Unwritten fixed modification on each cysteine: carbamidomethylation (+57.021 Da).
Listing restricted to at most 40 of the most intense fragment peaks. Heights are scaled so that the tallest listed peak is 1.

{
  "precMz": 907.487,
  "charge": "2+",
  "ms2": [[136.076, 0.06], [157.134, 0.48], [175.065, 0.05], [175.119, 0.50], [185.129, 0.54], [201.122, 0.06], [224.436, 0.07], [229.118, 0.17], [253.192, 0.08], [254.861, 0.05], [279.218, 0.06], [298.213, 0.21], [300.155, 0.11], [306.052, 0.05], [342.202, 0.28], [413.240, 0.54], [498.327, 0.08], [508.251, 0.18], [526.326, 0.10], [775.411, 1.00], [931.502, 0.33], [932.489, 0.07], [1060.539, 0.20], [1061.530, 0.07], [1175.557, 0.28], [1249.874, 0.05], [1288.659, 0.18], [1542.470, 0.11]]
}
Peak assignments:
157.134 a(2)
175.119 y(1)
185.129 b(2)
201.122 internal-LD-CO
229.118 internal-LD
298.213 b(3)
342.202 internal-LLD
413.240 b(4)
498.327 a(5)
508.251 y(4)
526.326 b(5)
775.411 y(7)
931.502 y(9)
1060.539 y(10)
1288.659 y(12)
Peptide call: ALLDILDEGVPAVFADR
Reliability: confident, 99%
Chemical formula: C82H132N20O26
Calculated monoisotopic mass: 1812.9622 Da
Bonds covered: 9 of 16
Residues the ladder does not order: A1-L2, L6-D7, G9-V10, P11-V13, F14-D16

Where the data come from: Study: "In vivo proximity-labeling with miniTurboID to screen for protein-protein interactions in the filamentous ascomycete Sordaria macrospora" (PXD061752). Material from Sordaria macrospora was analysed. Proximity labeling (BioID) with a smaller miniTurboID biotin ligase was tested in the filamentous fungus Sordaria macrospora, using the STRIPAK interactor SCI1 as bait. Strains expressing SCI1-TurboID, SCI1-miniTurboID (complementing a sci1 deletion) or free TurboID (control) were grown in three biological replicates, and biotinylated proteins were enriched and identified by label-free LC-MS. Experimental condition: material: mycelium, biotin affinity-enriched proteins; medium: Biomalt maize medium. The peptides result from digestion with trypsin. Acquisition was done on Q Exactive HF. Peaks come from MaxQuant's processed lists, in which most multiply charged fragments are given as 1+.